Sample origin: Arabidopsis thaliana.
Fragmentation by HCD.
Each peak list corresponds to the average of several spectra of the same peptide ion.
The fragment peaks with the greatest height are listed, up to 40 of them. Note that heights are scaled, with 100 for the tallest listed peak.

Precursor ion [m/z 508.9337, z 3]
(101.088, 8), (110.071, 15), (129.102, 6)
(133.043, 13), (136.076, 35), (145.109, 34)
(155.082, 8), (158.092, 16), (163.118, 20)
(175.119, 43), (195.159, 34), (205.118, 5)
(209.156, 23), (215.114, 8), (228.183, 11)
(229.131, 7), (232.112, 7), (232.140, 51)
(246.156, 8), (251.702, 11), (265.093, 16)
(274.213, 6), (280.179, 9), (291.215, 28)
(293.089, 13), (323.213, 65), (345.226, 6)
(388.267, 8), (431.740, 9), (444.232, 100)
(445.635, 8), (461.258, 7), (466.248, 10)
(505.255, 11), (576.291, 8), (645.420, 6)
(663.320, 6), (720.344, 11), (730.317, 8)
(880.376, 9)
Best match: [+144.1021]-K[+144.1021]IDC[+57.0215]GSAC[+57.0215]VAR - near certain, 99%
Formula: C56[13C]6H109N19[15N]2O19S2 | Explained intensity: 40% | Bond coverage: 9 of 10 | Source protein: Gibberellin-regulated protein 1 (GASA1, P46689) | Position in protein: 37-47 | Protein's organism: Arabidopsis thaliana | Order not fixed by the main ion series: I2-D3
Peak annotations:
133.043  imm(C(cam))
145.109  whole tag
158.092  y1-NH3
175.119  y1
209.156  b1 2+
229.131  y2-NH3
246.156  y2
323.213  b3 2+
345.226  y3
431.740  b5 2+
466.248  b6-H2O 2+
505.255  y4
576.291  y5
645.420  b3
663.320  y6
720.344  y7
880.376  y8